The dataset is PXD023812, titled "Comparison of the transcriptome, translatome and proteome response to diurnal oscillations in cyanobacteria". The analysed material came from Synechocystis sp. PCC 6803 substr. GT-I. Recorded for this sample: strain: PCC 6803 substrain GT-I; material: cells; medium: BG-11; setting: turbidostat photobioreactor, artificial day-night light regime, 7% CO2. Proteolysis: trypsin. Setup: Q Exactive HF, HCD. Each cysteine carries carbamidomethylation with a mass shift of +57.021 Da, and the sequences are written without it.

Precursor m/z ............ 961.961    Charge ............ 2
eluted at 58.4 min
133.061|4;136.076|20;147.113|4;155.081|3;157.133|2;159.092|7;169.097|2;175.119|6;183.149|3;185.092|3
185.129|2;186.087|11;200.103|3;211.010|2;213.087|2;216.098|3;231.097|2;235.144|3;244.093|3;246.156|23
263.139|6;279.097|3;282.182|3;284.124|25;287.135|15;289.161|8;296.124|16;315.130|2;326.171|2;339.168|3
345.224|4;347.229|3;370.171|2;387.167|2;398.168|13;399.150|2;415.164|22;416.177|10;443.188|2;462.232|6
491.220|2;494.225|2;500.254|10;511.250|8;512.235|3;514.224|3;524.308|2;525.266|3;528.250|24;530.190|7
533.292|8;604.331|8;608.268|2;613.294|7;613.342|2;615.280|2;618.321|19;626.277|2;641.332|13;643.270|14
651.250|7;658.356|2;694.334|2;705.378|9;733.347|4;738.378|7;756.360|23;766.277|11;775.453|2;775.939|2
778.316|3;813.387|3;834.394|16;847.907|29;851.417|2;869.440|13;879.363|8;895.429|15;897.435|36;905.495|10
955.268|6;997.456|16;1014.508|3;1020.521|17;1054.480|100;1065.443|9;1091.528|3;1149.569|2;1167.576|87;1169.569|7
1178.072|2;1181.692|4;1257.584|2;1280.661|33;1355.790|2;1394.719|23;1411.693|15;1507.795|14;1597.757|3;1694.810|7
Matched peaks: 136.076 [Y immonium], 155.081 [int. PG], 175.119 [y1], 185.092 [int. DP-28], 213.087 [int. DP], 246.156 [y2], 284.124 [int. PGE], 326.171 [b3], 399.150 [int. DPGE], 415.164 [int. PGEM], 462.232 [y4], 494.225 [b5-18], 512.235 [b5], 528.250 [int. PGEML], 615.280 [a6], 618.321 [y6], 641.332 [int. PGEMLI], 643.270 [b6], 733.347 [y7], 756.360 [b7], 834.394 [y8], 847.907 [y16^2], 869.440 [b8], 997.456 [y9], 1054.480 [y10], 1167.576 [y11], 1280.661 [y12], 1411.693 [y13], 1597.757 [y15], 1694.810 [y16]
Best candidate: IDPGEMLIGYTDGVTDAR, probability 0.99
Mods: none; Monoisotopic mass: 1921.9091 Da; Bonds covered: 13 of 17; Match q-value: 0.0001; Source protein: Protein IcfG (icfG, P37979); Location: 562-579; Species: Synechocystis sp.